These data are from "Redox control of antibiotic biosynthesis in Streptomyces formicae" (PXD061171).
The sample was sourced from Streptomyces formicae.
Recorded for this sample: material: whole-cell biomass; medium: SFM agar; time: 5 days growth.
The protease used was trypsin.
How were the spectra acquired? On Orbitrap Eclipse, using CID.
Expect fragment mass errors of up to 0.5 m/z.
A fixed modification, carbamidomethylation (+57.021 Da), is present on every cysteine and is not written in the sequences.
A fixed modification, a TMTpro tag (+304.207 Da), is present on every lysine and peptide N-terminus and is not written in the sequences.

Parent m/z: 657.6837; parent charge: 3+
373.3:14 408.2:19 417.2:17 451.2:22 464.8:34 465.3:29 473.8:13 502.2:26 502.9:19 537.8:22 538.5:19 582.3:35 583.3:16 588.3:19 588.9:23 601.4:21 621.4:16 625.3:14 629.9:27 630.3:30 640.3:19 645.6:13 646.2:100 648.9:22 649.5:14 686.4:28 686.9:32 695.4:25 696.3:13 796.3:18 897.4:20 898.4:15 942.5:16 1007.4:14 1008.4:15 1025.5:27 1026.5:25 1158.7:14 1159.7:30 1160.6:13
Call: GELQTIGATTLDEYR
ID confidence: fairly high
Other contenders: n/a
Formula: C79[13C]7H140N20[15N]2O30
Calculated mass: 1970.0281 Da
Error: +0.6 ppm
Explained intensity: 31%
Cleavages seen: 5 of 14
Identified fragments: 582.3 is y4, 796.3 is y6, 897.4 is y7, 1025.5 is y9, 502.2 is b7++, 537.8 is b8++, 588.3 is b9++, 1158.7 is b9-NH3, 630.3 is b10-H2O++, 686.4 is b11-H2O++, 695.4 is y5 or b11++, 583.3 is y4 isotope